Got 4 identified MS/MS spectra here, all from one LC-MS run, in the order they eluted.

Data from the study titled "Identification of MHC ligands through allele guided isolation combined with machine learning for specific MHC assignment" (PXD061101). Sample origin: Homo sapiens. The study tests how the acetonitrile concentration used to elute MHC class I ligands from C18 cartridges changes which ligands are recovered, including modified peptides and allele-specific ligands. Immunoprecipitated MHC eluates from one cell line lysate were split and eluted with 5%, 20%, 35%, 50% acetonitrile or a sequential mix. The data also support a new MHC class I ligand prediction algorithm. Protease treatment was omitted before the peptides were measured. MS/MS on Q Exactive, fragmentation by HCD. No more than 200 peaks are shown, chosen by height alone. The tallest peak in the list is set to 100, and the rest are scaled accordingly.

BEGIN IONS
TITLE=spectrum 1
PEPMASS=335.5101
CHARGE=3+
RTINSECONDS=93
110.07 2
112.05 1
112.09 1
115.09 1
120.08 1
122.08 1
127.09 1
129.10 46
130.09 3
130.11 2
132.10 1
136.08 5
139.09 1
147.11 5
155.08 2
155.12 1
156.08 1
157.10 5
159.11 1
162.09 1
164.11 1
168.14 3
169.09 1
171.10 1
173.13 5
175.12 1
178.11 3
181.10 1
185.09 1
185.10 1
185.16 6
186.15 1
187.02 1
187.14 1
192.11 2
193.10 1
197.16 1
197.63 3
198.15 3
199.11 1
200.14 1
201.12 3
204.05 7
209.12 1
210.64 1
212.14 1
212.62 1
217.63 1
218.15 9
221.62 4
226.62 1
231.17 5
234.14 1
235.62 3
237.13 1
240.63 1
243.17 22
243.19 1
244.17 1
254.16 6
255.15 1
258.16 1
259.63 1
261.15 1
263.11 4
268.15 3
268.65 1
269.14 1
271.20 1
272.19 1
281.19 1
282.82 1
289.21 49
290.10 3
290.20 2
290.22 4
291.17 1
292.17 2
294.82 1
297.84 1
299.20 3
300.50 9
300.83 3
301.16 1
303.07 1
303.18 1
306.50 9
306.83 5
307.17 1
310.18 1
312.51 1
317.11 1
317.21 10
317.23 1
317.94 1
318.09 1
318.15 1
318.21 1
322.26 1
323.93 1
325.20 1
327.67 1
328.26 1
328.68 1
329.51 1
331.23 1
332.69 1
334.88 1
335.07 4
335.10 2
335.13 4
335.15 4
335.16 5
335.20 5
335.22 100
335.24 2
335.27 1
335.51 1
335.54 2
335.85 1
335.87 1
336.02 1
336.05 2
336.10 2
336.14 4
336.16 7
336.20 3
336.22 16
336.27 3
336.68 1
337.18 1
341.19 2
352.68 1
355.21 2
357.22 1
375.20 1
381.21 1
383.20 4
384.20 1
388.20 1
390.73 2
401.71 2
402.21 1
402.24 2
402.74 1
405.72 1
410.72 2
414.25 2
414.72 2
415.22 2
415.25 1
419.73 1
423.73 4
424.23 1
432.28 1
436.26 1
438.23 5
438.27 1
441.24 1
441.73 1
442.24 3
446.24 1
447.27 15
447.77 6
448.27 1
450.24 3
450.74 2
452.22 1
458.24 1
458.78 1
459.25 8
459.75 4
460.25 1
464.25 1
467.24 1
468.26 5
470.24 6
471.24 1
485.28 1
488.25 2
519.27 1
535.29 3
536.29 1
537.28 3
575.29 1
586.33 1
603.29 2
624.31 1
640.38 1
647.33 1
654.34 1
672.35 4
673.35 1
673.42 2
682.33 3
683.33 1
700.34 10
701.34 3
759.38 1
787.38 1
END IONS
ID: SPREPGYKA
Reliability: 99%
Annotated peaks: 112.09 -> imm R-NH3; 136.08 -> imm Y; 157.10 -> a2; 162.09 -> b3-H2O++; 171.10 -> b3++; 185.09 -> b2; 200.14 -> y2-H2O; 201.12 -> y2-NH3; 218.15 -> y2; 226.62 -> b4-H2O++; 235.62 -> b4++; 259.63 -> y5-NH3++; 268.15 -> y5++; 268.65 -> y5++ isotope; 306.50 -> y8+++; 306.83 -> y8+++ isotope; 307.17 -> y8+++ 2nd isotope; 329.51 -> parent-H2O+++; 335.51 -> parent+++; 335.85 -> parent+++ isotope; 341.19 -> b3; 381.21 -> y3; 401.71 -> y7-H2O++; 410.72 -> y7++; 438.23 -> y4; 442.24 -> a4; 450.24 -> y8-H2O++; 452.22 -> b4-H2O; 458.24 -> b8++; 459.25 -> y8++; 459.75 -> y8++ isotope; 460.25 -> y8++ 2nd isotope; 470.24 -> b4; 471.24 -> b4 isotope; 535.29 -> y5; 536.29 -> y5 isotope; 624.31 -> b6; 759.38 -> a7; 787.38 -> b7

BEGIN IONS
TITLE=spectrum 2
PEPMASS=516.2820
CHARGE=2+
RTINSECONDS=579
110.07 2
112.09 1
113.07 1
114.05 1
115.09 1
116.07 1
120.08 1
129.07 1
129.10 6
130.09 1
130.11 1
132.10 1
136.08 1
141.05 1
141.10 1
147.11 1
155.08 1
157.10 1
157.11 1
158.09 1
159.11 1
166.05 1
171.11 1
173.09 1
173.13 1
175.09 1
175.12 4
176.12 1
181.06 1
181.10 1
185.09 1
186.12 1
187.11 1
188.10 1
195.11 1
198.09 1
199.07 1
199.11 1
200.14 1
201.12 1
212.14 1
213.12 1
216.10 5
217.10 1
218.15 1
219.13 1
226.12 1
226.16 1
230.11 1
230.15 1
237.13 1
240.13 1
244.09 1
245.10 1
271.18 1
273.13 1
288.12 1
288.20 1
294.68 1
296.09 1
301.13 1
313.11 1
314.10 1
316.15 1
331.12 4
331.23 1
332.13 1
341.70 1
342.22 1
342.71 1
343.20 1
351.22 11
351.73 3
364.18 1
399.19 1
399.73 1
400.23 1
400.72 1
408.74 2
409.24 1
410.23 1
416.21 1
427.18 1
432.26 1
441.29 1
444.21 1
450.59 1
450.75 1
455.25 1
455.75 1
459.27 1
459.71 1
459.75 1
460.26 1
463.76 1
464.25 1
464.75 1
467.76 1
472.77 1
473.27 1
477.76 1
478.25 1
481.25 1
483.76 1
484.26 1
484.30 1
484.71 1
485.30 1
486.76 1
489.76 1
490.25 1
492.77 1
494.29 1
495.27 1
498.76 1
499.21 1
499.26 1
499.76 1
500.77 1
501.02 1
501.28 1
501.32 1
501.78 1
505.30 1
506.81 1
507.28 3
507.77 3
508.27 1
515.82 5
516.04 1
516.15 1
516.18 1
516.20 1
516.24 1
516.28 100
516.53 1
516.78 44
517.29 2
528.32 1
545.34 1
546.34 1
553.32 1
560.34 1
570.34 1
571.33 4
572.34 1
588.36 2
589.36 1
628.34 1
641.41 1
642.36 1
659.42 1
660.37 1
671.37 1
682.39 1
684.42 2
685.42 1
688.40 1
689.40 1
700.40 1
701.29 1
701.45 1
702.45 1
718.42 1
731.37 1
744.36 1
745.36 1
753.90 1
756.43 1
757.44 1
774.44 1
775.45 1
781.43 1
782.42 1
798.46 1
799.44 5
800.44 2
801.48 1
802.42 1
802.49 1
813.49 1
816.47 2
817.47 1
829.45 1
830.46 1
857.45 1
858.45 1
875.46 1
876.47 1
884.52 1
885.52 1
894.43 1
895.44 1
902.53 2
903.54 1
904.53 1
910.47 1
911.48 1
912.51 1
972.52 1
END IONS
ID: SQDLSGRLR
Reliability: 99%
Annotated peaks: 112.09 -> imm R-NH3; 157.11 -> y1-H2O; 158.09 -> y1-NH3; 173.13 -> internal LS-CO; 175.12 -> y1; 176.12 -> y1 isotope; 188.10 -> a2; 198.09 -> b2-H2O; 199.07 -> b2-NH3; 201.12 -> internal LS; 216.10 -> b2; 217.10 -> b2 isotope; 244.09 -> internal QD; 271.18 -> y2-NH3; 288.20 -> y2; 294.68 -> y5++; 313.11 -> b3-H2O; 314.10 -> b3-NH3; 316.15 -> internal DLS; 331.12 -> b3; 332.13 -> b3 isotope; 342.22 -> y6-H2O++; 342.71 -> y6-NH3++; 351.22 -> y6++; 351.73 -> y6++ isotope; 399.73 -> y7-H2O++; 400.23 -> y7-NH3++; 400.72 -> y7-NH3++ isotope; 408.74 -> y7++; 409.24 -> y7++ isotope; 416.21 -> a4; 427.18 -> b4-NH3; 444.21 -> b4; 463.76 -> y8-H2O++; 464.25 -> y8-NH3++; 464.75 -> y8-NH3++ isotope; 472.77 -> y8++; 473.27 -> y8++ isotope; 484.30 -> y4-NH3; 485.30 -> y4-NH3 isotope; 501.32 -> y4; 507.28 -> parent-H2O++; 516.28 -> parent++; 516.78 -> parent++ isotope; 517.29 -> parent++ 2nd isotope; 570.34 -> y5-H2O; 571.33 -> y5-NH3; 572.34 -> y5-NH3 isotope; 588.36 -> y5; 589.36 -> y5 isotope; 684.42 -> y6-NH3; 685.42 -> y6-NH3 isotope; 701.45 -> y6; 702.45 -> y6 isotope; 744.36 -> b7; 745.36 -> b7 isotope; 798.46 -> y7-H2O; 799.44 -> y7-NH3; 800.44 -> y7-NH3 isotope; 816.47 -> y7; 817.47 -> y7 isotope; 829.45 -> a8; 830.46 -> a8 isotope; 857.45 -> b8; 858.45 -> b8 isotope

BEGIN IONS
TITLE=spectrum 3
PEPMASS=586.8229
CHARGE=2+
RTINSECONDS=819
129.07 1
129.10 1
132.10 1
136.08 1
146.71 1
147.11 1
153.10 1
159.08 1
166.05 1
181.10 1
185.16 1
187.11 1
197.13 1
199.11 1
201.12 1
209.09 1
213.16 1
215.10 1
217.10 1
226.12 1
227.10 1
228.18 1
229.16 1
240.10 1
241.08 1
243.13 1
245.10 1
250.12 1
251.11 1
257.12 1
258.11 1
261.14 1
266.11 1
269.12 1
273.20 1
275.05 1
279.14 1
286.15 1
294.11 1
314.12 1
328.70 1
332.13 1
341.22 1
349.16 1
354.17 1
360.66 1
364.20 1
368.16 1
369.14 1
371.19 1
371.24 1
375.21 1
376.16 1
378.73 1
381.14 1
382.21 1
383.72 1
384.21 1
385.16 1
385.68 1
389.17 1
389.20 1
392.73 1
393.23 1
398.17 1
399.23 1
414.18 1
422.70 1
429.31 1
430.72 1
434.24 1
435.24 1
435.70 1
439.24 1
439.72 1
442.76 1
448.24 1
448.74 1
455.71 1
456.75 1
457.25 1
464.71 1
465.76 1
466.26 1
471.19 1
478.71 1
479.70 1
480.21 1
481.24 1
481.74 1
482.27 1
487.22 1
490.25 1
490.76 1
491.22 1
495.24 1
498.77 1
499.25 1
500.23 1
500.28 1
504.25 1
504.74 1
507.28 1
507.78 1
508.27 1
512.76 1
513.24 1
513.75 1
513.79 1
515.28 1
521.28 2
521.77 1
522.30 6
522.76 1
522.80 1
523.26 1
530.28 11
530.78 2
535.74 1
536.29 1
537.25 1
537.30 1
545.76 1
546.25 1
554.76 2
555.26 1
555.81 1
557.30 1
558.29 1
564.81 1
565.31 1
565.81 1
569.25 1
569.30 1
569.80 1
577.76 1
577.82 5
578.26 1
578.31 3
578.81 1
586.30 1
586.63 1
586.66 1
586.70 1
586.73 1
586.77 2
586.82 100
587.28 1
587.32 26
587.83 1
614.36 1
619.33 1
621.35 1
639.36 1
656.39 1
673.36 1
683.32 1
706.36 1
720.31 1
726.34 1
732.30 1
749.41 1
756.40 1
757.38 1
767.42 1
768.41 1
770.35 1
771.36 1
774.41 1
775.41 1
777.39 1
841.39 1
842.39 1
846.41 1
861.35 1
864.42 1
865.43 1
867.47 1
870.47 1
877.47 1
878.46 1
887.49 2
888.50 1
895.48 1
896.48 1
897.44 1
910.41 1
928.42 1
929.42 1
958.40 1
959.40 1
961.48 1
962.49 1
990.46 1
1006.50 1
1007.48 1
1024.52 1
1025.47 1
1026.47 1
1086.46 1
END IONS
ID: ERLTRQQEL
Reliability: 99%
Annotated peaks: 132.10 -> y1; 240.10 -> internal QE-H2O; 243.13 -> y2-H2O; 257.12 -> internal QQ; 258.11 -> internal QE; 261.14 -> y2; 269.12 -> b2-NH3; 286.15 -> b2; 328.70 -> b5++; 371.19 -> y3-H2O; 371.24 -> a3; 382.21 -> b3-NH3; 383.72 -> b6-H2O++; 384.21 -> b6-NH3++; 389.20 -> y3; 392.73 -> b6++; 393.23 -> b6++ isotope; 399.23 -> b3; 448.24 -> b7-NH3++; 448.74 -> b7-NH3++ isotope; 456.75 -> b7++; 482.27 -> b4-H2O; 499.25 -> y4-H2O; 500.23 -> y4-NH3; 500.28 -> b4; 512.76 -> b8-NH3++; 521.28 -> b8++; 521.77 -> b8++ isotope; 522.30 -> y8++; 522.80 -> y8++ isotope; 577.82 -> parent-H2O++; 578.31 -> parent-H2O++ isotope; 578.81 -> parent-H2O++ 2nd isotope; 586.82 -> parent++; 587.32 -> parent++ isotope; 587.83 -> parent++ 2nd isotope; 639.36 -> b5-NH3; 656.39 -> b5; 673.36 -> y5; 756.40 -> y6-H2O; 757.38 -> y6-NH3; 767.42 -> b6-NH3; 774.41 -> y6; 775.41 -> y6 isotope; 870.47 -> y7-NH3; 887.49 -> y7; 888.50 -> y7 isotope; 895.48 -> b7-NH3; 896.48 -> b7-NH3 isotope; 1024.52 -> b8-NH3

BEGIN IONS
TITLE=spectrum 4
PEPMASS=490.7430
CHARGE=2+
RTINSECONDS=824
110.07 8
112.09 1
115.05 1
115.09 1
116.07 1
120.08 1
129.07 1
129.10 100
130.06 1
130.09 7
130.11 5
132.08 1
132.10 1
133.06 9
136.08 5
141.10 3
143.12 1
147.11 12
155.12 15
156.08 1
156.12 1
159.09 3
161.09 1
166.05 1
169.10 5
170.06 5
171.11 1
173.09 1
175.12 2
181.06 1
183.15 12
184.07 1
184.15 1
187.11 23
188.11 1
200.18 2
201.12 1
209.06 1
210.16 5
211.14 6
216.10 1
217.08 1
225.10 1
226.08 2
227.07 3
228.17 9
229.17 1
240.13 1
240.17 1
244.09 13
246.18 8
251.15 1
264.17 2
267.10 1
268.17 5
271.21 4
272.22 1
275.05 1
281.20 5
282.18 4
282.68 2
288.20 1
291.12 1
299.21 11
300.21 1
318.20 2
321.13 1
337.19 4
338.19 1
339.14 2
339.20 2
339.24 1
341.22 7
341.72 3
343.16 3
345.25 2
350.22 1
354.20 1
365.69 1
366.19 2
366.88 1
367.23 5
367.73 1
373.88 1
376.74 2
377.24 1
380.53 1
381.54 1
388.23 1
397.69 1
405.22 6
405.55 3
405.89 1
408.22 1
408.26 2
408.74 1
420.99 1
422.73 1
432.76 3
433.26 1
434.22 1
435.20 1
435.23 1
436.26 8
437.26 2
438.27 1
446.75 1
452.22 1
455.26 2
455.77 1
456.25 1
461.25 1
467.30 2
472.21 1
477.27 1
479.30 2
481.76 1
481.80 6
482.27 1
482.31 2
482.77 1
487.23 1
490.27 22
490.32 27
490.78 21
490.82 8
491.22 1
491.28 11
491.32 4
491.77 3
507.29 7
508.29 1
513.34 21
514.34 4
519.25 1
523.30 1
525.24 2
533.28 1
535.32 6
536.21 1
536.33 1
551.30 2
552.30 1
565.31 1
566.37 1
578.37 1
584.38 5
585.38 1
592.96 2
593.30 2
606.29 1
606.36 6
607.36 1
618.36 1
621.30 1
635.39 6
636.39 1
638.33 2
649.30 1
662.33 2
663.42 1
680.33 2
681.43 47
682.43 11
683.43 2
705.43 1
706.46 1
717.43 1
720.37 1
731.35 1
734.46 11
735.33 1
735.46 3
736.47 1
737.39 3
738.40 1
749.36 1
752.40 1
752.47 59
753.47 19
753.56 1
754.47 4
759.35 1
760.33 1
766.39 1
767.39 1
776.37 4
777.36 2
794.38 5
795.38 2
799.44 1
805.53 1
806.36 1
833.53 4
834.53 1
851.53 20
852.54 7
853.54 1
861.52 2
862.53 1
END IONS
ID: DQVIHSNPA
Reliability: 90%
Annotated peaks: 110.07 -> imm H; 169.10 -> y2-H2O; 187.11 -> y2; 188.11 -> y2 isotope; 216.10 -> a2; 226.08 -> b2-H2O; 227.07 -> b2-NH3; 244.09 -> b2; 343.16 -> b3; 397.69 -> b7++; 456.25 -> b4; 525.24 -> y5; 565.31 -> a5; 593.30 -> b5; 621.30 -> y6-NH3; 638.33 -> y6; 662.33 -> b6-H2O; 680.33 -> b6; 720.37 -> y7-NH3; 737.39 -> y7; 738.40 -> y7 isotope; 766.39 -> a7; 776.37 -> b7-H2O; 794.38 -> b7; 795.38 -> b7 isotope
Another precursor seems to contribute: KVAPAPAVVK (2+, m/z 490.32): 147.11 -> y1; 228.17 -> b2; 246.18 -> y2; 299.21 -> b3; 345.25 -> y3; 467.30 -> b5; 513.34 -> y5; 584.38 -> y6; 635.39 -> b7; 681.43 -> y7; 734.46 -> b8; 752.47 -> y8; 833.53 -> b9; 851.53 -> y9